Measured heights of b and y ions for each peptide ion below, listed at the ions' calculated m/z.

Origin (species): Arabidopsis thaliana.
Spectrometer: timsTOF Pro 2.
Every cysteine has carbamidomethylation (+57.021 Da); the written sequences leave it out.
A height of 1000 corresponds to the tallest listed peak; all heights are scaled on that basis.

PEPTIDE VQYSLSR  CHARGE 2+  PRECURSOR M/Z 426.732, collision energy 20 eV
262.151; 1000 <y2>
462.267; 957 <y4>
625.330; 807 <y5>
753.389; 468 <y6>
375.235; 376 <y3>
228.134; 355 <b2>
391.198; 242 <b3>

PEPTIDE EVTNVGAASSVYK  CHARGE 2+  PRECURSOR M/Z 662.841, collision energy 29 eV
881.473; 1000 <y9>
1096.563; 855 <y11>
782.404; 797 <y8>
409.245; 781 <y3>
583.309; 674 <y5>
229.118; 658 <b2>
444.209; 647 <b4>
654.346; 588 <y6>
1195.632; 588 <y12>
725.383; 529 <y7>
995.516; 492 <y10>
310.176; 460 <y2>
543.277; 374 <b5>
829.405; 177 <b9>

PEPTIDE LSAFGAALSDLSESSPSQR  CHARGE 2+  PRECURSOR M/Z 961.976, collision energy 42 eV
618.325; 1000 <b7>
731.409; 776 <b8>
1105.512; 714 <y10>
661.326; 689 <y6>
790.369; 621 <y7>
1192.544; 621 <y11>
1305.628; 603 <y12>
487.262; 584 <y4>
818.441; 559 <b9>
1376.665; 491 <y13>
272.160; 478 <b3>
990.485; 441 <y9>
933.468; 404 <b10>
1133.584; 397 <b12>
419.229; 379 <b4>
547.287; 360 <b6>
574.294; 360 <y5>
877.401; 304 <y8>
1046.552; 211 <b11>
1447.702; 186 <y14>

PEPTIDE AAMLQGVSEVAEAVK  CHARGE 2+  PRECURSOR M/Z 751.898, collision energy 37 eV
274.122; 1000 <b3>
1116.589; 992 <y11>
988.531; 961 <y10>
832.441; 690 <y8>
515.265; 558 <b5>
517.298; 481 <y5>
931.509; 372 <y9>
745.409; 233 <y7>

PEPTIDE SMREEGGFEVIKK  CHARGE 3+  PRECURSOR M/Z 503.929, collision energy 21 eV
616.403; 1000 <y5>
388.292; 791 <y3>
275.208; 758 <y2>
439.261; 602 <y8++>
503.782; 591 <y9++>
747.309; 521 <b7>
1023.420; 495 <b9>
894.377; 452 <b8>
763.471; 409 <y6>
487.360; 317 <y4>
633.266; 317 <b5>
504.223; 220 <b4>
1122.488; 215 <b10>

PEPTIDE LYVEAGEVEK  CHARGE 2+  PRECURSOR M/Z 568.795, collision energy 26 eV
632.325; 1000 <y6>
860.436; 638 <y8>
990.478; 628 <b9>
861.435; 623 <b8>
277.155; 548 <b2>
762.367; 498 <b7>
1023.499; 407 <y9>
761.368; 312 <y7>
504.266; 256 <y4>
633.324; 236 <b6>